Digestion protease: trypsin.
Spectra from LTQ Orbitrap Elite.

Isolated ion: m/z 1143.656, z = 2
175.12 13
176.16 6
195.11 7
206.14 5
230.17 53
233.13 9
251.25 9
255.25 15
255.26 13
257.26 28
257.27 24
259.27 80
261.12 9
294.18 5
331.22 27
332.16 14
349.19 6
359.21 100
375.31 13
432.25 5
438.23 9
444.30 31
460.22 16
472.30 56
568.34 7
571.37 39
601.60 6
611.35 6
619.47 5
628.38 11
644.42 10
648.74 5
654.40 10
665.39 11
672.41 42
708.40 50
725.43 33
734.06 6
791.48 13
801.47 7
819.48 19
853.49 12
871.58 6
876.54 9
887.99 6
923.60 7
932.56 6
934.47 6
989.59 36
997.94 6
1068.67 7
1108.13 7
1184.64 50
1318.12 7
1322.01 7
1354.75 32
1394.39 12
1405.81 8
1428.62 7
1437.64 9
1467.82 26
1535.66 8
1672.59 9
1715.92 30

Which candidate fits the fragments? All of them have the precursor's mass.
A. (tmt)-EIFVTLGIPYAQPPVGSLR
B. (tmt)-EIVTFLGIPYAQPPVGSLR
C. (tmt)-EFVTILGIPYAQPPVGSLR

Select B ((tmt)-EIVTFLGIPYAQPPVGSLR).

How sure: firm
Identified fragments: 175.12 is y1 | 195.11 is internal PP | 230.17 is tag ion | 233.13 is internal PY-CO | 261.12 is internal PY | 294.18 is internal PPV | 331.22 is a1 | 332.16 is internal PYA | 359.21 is b1 | 432.25 is y4 | 438.23 is internal PPVGS | 444.30 is a2 | 460.22 is internal PYAQ | 472.30 is b2 | 571.37 is b3 | 611.35 is y6-NH3 | 628.38 is y6 | 644.42 is a4 | 654.40 is b4-H2O | 672.41 is b4 | 708.40 is y7-NH3 | 725.43 is y7 | 791.48 is a5 | 801.47 is b5-H2O | 819.48 is b5 | 853.49 is y8 | 932.56 is b6 | 989.59 is b7 | 1184.64 is y11 | 1354.75 is y13 | 1467.82 is y14